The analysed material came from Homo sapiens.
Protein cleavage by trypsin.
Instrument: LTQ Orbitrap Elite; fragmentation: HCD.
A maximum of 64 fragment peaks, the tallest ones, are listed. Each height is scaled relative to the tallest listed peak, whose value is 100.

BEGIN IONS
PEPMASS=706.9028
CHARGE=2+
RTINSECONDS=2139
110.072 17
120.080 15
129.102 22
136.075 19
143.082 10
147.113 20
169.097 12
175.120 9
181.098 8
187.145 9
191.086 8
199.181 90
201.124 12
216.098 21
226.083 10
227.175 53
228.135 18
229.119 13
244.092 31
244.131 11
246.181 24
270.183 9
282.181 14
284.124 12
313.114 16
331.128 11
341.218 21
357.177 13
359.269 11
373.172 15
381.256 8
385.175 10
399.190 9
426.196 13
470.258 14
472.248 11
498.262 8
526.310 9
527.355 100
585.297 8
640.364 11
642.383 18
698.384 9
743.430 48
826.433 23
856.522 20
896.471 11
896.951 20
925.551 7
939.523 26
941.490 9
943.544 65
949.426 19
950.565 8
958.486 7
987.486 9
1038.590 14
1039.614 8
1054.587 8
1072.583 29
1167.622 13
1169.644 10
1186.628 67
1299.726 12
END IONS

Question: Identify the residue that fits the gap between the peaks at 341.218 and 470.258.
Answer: The spacing comes out at 129.040. That corresponds to glutamate (E), residue mass 129.043.

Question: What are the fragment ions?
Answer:
y1-H2O	129.102
y1	147.113
internal PA	169.097
a2	199.181
internal SL	201.124
internal NE-CO	216.098
internal NE-H2O	226.083
b2	227.175
internal LN	228.135
internal NE	244.092
y2	246.181
internal PAI	282.181
internal DPA	284.124
b3	341.218
internal LNE	357.177
y3	359.269
b4	470.258
y5	527.355
y11-NH3++	585.297
y6	642.383
precursor-NH3++	698.384
y7	743.430
y8	856.522
y9	943.544
y10-H2O	1054.587
y10	1072.583
b11	1167.622
y11	1186.628
y12	1299.726

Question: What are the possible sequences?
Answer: ILNESLTDPAIVK (0.99)

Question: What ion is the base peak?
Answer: Assignment for m/z 527.355: y5, i.e. the last 5 residues (PAIVK), charge 1+.

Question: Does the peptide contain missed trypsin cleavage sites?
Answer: None were missed.

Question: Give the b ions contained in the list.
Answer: b2, b3, b4 and b11.